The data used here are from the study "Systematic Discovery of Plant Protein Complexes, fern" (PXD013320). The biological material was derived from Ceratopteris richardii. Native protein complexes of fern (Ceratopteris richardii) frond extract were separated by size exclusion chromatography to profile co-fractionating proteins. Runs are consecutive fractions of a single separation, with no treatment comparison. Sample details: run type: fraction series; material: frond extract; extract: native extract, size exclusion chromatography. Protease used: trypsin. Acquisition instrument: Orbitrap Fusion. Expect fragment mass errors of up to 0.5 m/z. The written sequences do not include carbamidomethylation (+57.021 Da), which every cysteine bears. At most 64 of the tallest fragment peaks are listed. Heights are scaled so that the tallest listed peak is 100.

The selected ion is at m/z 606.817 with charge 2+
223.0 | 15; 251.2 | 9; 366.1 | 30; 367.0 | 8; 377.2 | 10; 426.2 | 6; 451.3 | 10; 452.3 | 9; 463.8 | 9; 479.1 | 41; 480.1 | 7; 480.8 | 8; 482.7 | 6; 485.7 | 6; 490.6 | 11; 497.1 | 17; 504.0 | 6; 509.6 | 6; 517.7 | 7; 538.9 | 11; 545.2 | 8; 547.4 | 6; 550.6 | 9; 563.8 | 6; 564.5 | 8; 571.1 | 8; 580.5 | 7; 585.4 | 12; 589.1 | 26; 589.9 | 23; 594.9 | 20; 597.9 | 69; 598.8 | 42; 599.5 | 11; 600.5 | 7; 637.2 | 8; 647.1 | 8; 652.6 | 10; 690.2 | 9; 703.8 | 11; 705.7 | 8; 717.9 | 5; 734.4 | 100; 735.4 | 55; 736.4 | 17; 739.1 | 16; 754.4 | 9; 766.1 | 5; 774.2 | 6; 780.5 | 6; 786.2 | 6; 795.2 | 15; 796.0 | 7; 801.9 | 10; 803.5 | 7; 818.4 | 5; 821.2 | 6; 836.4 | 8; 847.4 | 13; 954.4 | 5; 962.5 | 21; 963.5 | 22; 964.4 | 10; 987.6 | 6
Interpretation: SYDLPFITTR
Match confidence: secure
Modified residues: none
Formula: C56H85N13O17
Share of listed intensity explained: 45%
Bonds covered: 5 of 9
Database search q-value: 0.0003
Protein: NAD(P)-binding domain-containing protein (KP509_06G025600, A0A8T2ULB8)
Location: 181-190
Species: Ceratopteris richardii
Measured neutral mass: 1211.619 Da
Order not fixed by the main ion series: S1-Y2, F6-I7, T8-R10
Annotation:
ion	m/z
y(3) +TTR	377.2
y(5) +FI	637.2
y(6) +P	734.4
y(7) +L	847.4
y(8) +D	962.5
b(2) +SY	251.2
b(3) +D	366.1
b(4) +L	479.1
b(7) +PFI	836.4
b(7)-H2O	818.4
a(2)	223.0
a(4)	451.3
precursor-H2O²⁺	597.9
b(3) isotope	367.0
b(4) isotope	480.1
y(6) isotope	735.4